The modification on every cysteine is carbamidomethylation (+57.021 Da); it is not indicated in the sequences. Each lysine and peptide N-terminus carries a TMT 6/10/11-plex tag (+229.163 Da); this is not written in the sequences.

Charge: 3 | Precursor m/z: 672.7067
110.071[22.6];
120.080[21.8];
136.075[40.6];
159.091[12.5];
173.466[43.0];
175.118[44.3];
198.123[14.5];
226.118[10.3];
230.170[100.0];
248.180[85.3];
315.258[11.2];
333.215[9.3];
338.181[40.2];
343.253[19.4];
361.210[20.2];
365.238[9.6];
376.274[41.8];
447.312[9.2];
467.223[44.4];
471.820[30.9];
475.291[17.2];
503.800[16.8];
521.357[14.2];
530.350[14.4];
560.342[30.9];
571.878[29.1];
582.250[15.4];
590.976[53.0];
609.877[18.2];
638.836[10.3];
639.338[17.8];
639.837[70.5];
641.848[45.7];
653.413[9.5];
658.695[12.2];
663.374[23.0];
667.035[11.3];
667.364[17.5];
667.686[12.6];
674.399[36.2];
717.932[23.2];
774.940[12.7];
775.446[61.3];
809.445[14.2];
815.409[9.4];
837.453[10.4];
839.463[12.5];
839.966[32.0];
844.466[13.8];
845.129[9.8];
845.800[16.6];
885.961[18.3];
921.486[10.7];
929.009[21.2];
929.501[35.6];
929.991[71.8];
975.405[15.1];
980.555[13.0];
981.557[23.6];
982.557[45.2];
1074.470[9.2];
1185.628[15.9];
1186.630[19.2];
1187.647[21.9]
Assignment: LKLEVTYEDEYR, probability 0.99
Monoisotopic mass: 2015.0981 Da | Intensity explained: 35% | Bond coverage: 9 of 11 | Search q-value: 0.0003 | Protein match: Probable alpha/beta-glucosidase agdC (CTHT_0050770, G0SD45) | Taxon: Chaetomium thermophilum | Measured neutral mass: 2015.098 Da
What each peak is:
intact tag	230.17
b9++	775.45
y3	467.22
y1	175.12
Y immonium	136.08
y2	338.18
b10++	839.97
b4++	471.82
b6++	571.88
b8++	717.93
b1	343.25
precursor-NH3+++ isotope	667.36
y4	582.25
y7	975.41
b5++	521.36
precursor-NH3+++	667.04
a1	315.26
b7++	653.41
y8	1074.47

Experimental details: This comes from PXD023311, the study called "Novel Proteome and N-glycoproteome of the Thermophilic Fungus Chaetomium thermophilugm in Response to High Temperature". Origin (species): Thermochaetoides thermophila. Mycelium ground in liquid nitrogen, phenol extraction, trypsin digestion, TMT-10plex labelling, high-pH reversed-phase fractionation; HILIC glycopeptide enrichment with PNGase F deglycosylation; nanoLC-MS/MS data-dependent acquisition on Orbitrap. Conditions of this sample: strain: CGMCC 3.17990; material: mycelium; medium: CCM medium; time: 3 days growth; temperature: 30, 50 and 55 °C mixed in one TMT set; fraction: 13. Digested with trypsin. The mass spectrometer used was Q Exactive Plus, with HCD as the fragmentation method.